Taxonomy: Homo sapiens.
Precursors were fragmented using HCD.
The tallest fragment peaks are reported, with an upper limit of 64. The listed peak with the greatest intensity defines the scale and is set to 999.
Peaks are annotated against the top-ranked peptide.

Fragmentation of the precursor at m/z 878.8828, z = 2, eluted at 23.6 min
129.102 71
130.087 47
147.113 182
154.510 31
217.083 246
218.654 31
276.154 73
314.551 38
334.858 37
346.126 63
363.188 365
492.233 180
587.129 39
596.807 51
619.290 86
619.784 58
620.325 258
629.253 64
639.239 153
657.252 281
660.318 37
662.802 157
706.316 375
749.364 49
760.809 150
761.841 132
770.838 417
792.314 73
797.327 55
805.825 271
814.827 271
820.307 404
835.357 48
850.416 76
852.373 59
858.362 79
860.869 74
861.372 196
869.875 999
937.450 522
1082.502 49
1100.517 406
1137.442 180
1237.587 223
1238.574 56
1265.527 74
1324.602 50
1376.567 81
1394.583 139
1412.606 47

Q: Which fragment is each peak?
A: 147.113 (y1 +K), 276.154 (y2 +E), 363.188 (y3 +S), 492.233 (y4 +E), 620.325 (y5 +K), 749.364 (y6 +E), 850.416 (y7 +T), 937.450 (y8 +S), 1100.517 (y9 +Y), 1237.587 (y10 +H), 619.290 (y10++), 1324.602 (y11 +S), 662.802 (y11++), 706.316 (y12++ +S), 770.838 (y13++ +E), 835.357 (y14++ +E), 217.083 (b2 +SE), 346.126 (b3 +E), 657.252 (b6 +SSH), 820.307 (b7 +Y), 1137.442 (b10 +STE), 1265.527 (b11 +K), 1394.583 (b12 +E), 805.825 (b14++ +SE), 129.102 (y1-H2O), 130.087 (y1-NH3), 1082.502 (y9-H2O), 761.841 (y13-H2O++), 639.239 (b6-H2O), 1376.567 (b12-H2O), 797.327 (b14-NH3++), 629.253 (a6), 792.314 (a7), 869.875 (prec-H2O++)

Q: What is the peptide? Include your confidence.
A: SEESSHYSTEKESEK
Confidence: confident, 99%